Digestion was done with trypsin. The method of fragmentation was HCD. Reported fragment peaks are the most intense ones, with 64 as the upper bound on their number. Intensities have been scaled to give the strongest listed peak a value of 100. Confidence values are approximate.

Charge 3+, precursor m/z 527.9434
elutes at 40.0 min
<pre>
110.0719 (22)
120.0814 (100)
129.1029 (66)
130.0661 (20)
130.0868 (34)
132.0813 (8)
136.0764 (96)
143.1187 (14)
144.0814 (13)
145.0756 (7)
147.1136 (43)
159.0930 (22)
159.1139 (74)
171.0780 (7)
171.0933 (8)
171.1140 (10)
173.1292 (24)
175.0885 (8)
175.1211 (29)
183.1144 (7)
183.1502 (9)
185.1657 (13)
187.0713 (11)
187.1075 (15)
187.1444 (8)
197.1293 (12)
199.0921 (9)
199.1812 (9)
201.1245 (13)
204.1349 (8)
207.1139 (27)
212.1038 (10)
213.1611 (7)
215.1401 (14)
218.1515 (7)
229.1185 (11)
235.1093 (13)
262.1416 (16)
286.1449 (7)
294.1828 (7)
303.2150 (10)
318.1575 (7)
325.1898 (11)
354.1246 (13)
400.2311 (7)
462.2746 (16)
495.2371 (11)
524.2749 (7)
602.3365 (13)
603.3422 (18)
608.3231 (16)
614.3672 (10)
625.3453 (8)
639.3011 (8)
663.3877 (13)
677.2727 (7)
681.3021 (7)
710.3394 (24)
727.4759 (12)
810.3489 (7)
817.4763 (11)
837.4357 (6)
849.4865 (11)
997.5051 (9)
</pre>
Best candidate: SVEGVLDEKYPAFK (confidence 99%)
PTMs: none
Calculated mass: 1580.8086 Da
Mass error: -0.2 ppm
Explained intensity: 43%
Observed mass: 1580.808 Da
Stretches of unproven order: S1-V2, E3-L6, D7-K9
Marked peaks: imm F at 120.0814; y1-H2O at 129.1029; y1-NH3 at 130.0868; imm Y at 136.0764; y1 at 147.1136; a2 at 159.1139; y3(2+) at 183.1144; b2 at 187.1075; y2 at 294.1828; y4 at 462.2746; y5 at 625.3453; y8 at 997.5051